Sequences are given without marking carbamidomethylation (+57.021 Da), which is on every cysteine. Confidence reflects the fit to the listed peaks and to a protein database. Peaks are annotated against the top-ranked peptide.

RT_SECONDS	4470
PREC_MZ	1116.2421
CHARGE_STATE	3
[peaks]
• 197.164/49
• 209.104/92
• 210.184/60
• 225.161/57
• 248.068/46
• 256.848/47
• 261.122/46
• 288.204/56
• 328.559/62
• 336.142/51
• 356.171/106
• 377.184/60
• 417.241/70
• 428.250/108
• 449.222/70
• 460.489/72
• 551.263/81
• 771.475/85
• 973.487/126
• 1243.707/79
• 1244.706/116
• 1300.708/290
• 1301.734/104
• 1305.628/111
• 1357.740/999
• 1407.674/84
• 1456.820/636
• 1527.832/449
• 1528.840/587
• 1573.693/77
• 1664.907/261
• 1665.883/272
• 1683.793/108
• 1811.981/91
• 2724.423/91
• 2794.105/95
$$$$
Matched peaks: y3 +LER (417.241), y7 (771.475), y13 (1243.707), y14 +G (1300.708), y15 +G (1357.740), y16 +V (1456.820), y17 +A (1527.832), y18 +H (1664.907), y19 +F (1811.981), b4 (428.250), b9 (973.487), b10++ +Q (551.263), b12 +GF (1305.628), b2-NH3 (225.161), internal HA (209.104), internal FHA (356.171), y13 M+1 (1244.706), y17 M+1 (1528.840)
Match: KLADNCTGLQGFMVFHAVGGGTGSGLGALLLER (probable, 90%)
Elemental formula: C146H236N42O44S2 | Calculated monoisotopic mass: 3345.6962 Da | Precursor mass error: +2.5 ppm | Intensity explained: 75% | Backbone bonds with an ion: 13 of 32 | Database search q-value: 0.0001 | Neutral mass: 3345.704 Da | Residues the ladder does not order: K1-D4, N5-L9, G11-F12, M13-V14, G21-L26, G27-L30, L31-R33

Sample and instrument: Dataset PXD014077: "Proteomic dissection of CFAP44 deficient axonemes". Sample species: Leishmania mexicana MHOM/GT/2001/U1103. Sample details: strain: MHOM/GT/2001/U1103 Cas9 T7; material: flagellar skeletons (axonemes) of promastigotes; genotype: parental (Cas9 T7); extract: detergent- and salt-insoluble flagellar skeleton fraction. The proteins were cleaved with trypsin. Recorded with HCD fragmentation (instrument: Q Exactive).